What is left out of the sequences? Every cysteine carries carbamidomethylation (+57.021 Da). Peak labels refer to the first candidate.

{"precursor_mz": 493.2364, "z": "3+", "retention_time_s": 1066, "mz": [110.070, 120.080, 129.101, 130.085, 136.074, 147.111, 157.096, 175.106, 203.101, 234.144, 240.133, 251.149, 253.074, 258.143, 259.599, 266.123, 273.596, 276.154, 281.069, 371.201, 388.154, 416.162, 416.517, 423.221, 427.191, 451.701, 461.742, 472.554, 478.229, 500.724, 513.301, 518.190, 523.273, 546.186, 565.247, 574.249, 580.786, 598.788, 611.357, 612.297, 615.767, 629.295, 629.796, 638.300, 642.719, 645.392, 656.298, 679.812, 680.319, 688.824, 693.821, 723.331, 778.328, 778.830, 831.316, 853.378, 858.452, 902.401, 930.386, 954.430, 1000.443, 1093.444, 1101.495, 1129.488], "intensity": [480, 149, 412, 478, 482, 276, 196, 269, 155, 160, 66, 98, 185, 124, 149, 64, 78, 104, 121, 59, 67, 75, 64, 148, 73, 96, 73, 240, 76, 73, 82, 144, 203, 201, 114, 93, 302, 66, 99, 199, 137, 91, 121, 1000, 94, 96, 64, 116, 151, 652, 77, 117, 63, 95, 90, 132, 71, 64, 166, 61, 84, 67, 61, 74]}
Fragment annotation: H immonium = 110.070, F immonium = 120.080, y_1-H2O = 129.101, y_1-NH3 = 130.085, y_1 = 147.111, a_2 = 175.106, b_2 = 203.101, y_2-H2O = 258.143, y_2 = 276.154, y_3 = 423.221, y_8^2+ = 523.273, y_9^2+ = 580.786, y_10-H2O^2+ = 629.295, y_10-H2O^2+ isotope = 629.796, y_10^2+ = 638.300, y_11-H2O^2+ = 679.812, y_11-NH3^2+ = 680.319, y_11^2+ = 688.824
Call: TTDDSLREHFEK, probability 99%
Share of listed intensity explained: 51% | Backbone bonds with an ion: 7 of 11 | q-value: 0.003 | Observed mass: 1476.687 Da | Specificity: one end was not made by the enzyme | Order not shown by the fragments: S5-H9

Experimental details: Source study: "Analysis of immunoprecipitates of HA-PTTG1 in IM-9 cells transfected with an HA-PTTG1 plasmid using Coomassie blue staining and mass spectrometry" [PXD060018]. The sample was sourced from Homo sapiens. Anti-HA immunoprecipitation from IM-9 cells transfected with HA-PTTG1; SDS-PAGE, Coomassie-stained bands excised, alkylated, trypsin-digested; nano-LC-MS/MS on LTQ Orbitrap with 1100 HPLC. The sample: strain: IM-9; material: cells; genotype: overexpression of HA-PTTG1; treatment: anti-HA immunoprecipitation (bait HA-PTTG1); extract: anti-HA agarose immunoprecipitate, SDS-PAGE gel bands. The proteins had been digested by trypsin. Measured on LTQ Orbitrap (HCD).